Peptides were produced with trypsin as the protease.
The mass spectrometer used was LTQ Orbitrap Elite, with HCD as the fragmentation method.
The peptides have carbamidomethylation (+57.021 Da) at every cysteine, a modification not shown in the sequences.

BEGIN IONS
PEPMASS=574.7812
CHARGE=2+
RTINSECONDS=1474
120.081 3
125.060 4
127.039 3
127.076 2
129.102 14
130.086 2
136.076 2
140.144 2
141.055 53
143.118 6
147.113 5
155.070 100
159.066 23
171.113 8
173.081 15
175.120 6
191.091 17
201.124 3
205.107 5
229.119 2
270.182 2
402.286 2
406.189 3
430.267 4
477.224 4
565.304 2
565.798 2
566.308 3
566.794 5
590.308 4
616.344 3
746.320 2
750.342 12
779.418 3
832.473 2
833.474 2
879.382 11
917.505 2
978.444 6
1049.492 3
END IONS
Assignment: VAVECLAACR [0.99]
Elemental formula: C46H81N15O15S2
Theoretical neutral mass: 1147.5478 Da
Bonds covered: 8 of 9
Measured neutral mass: 1147.548 Da
Identified fragments:
143.12 a2
171.11 b2
175.12 y1
270.18 b3
406.19 y3
477.22 y4
590.31 y5
750.34 y6
879.38 y7
978.44 y8
1049.49 y9